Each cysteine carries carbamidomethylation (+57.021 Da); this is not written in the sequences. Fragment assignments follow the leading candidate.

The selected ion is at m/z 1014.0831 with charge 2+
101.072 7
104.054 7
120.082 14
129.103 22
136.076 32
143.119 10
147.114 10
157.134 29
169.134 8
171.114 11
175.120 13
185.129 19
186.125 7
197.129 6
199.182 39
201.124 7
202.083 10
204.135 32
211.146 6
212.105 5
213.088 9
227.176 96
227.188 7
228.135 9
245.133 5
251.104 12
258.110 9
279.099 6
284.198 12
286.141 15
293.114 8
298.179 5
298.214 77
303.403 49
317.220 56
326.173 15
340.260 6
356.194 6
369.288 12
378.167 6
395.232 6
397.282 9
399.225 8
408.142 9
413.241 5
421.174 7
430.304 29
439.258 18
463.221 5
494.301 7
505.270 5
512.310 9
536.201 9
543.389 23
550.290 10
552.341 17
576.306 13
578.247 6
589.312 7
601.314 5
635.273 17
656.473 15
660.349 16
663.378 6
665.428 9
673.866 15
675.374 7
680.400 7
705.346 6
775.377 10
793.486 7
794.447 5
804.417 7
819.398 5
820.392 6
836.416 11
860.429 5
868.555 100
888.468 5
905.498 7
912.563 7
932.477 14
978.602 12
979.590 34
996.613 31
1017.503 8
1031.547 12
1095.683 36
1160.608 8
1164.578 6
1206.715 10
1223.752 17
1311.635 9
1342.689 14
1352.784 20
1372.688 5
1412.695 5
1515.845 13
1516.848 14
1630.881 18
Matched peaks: 101.072 Q immonium, 129.103 y1-H2O, 136.076 Y immonium, 143.119 int(AV-CO), 147.114 y1, 157.134 int(LA-CO), 171.114 int(AV), 185.129 int(LA), 186.125 y2-H2O, 199.182 a2, 204.135 y2, 213.088 int(PD), 227.176 b2, 228.135 int(QV), 251.104 int(DY-CO), 258.110 int(EQ), 279.099 int(DY), 284.198 int(LAV), 286.141 int(AVD), 293.114 int(YE), 298.214 b3, 317.220 y3, 326.173 int(PDI), 340.260 int(ILI), 356.194 int(QVQ), 369.288 a4, 378.167 int(VDY), 397.282 b4, 399.225 int(LAVD), 408.142 int(DYE), 421.174 int(YEQ), 430.304 y4, 439.258 int(PDIL), 494.301 b5-H2O, 512.310 b5, 536.201 int(DYEQ), 543.389 y5, 552.341 int(PDILI), 656.473 y6, 665.428 int(PDILIL), 675.374 b6, 804.417 b7, 868.555 y8, 932.477 b8, 978.602 y9-H2O, 979.590 y9-NH3, 996.613 y9, 1031.547 b9, 1095.683 y10, 1206.715 y11-NH3, 1223.752 y11, 1352.784 y12, 1515.845 y13, 1516.848 y13 iso1, 1630.881 y14
Matches:
#1 LLAVDYEQVQPDILILGK 99%
Share of listed intensity explained: 73%
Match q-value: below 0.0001
Source protein: Ornithine aminotransferase, mitochondrial (Oat, Q9VW26)
Species: Drosophila melanogaster
Neutral mass: 2026.152 Da
Residues the ladder does not order: P11-D12

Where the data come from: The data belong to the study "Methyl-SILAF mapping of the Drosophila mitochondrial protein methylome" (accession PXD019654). Species: Drosophila melanogaster. Digestion: trypsin. The fragments were produced by HCD.